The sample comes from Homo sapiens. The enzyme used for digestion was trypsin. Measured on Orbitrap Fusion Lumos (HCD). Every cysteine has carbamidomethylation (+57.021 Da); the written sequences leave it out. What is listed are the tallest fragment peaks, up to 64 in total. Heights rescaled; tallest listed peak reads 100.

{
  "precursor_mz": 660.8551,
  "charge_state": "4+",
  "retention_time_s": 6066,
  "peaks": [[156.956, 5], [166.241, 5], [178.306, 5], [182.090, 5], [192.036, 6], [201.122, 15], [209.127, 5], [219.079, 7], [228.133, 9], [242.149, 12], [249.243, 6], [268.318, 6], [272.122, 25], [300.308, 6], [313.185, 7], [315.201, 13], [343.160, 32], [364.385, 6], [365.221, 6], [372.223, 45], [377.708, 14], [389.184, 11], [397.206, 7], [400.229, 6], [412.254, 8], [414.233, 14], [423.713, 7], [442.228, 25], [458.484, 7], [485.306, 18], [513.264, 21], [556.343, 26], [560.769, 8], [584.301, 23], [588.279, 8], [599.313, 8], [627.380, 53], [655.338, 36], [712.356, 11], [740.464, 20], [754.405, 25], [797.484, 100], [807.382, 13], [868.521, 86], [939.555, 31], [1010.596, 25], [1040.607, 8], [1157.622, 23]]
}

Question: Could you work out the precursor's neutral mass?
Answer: By the relation M = (m/z − 1.00728) × 4, M is 2639.391 Da.

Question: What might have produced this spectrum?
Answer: AAEAVAAAVGTGATTAAVM(ox)AAAGIAAIGPAK
ID confidence: confident, 99%
Close rivals: nothing close

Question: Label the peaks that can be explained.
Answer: 315.20 (y3); 372.22 (y4); 485.31 (y5); 556.34 (y6); 627.38 (y7); 740.46 (y8); 797.48 (y9); 868.52 (y10); 939.56 (y11); 1010.60 (y12); 1157.62 (y13); 272.12 (b3); 343.16 (b4); 442.23 (b5); 513.26 (b6); 584.30 (b7); 655.34 (b8); 754.41 (b9); 201.12 (y2-NH3); 414.23 (a5); 219.08 (int M(ox)A); 228.13 (int AVG); 242.15 (int AVA); 313.19 (int AVAA); 389.18 (int AAVM(ox))

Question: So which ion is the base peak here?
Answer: That's y9 at m/z 797.484, in other words the last 9 residues (GIAAIGPAK), charge 1+.